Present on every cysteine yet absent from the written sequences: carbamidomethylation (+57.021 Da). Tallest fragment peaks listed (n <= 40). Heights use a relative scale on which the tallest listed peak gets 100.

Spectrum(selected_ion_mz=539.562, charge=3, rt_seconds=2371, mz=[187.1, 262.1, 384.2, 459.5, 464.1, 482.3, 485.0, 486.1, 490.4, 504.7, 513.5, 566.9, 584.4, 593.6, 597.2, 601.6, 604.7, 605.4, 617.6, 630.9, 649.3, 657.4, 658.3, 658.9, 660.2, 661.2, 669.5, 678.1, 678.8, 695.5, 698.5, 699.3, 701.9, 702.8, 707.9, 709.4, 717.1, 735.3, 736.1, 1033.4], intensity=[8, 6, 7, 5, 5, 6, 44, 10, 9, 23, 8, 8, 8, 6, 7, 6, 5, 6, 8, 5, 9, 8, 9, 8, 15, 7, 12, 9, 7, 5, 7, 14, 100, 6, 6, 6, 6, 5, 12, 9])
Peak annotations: 384.2 y3, 584.4 y5, 699.3 y6, 678.1 y12++, 262.1 b2, 660.2 b6, 1033.4 b9, 566.9 b10++, 669.5 y12-H2O++, 658.3 b12-H2O++ or b12-NH3++, 661.2 b6 isotope
Best hit: FNPDGEEEDVTVHE [firm, 99%]
PTMs: none
Formula: C68H97N17O29
Monoisotopic mass: 1615.6638 Da
Bond coverage: 6 of 13
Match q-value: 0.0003

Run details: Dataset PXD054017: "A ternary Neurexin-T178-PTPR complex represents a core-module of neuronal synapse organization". Species in the dataset: Mus musculus and Rattus norvegicus. Enzyme used for proteolysis: trypsin. Fragment m/z values are accurate only to about 0.5.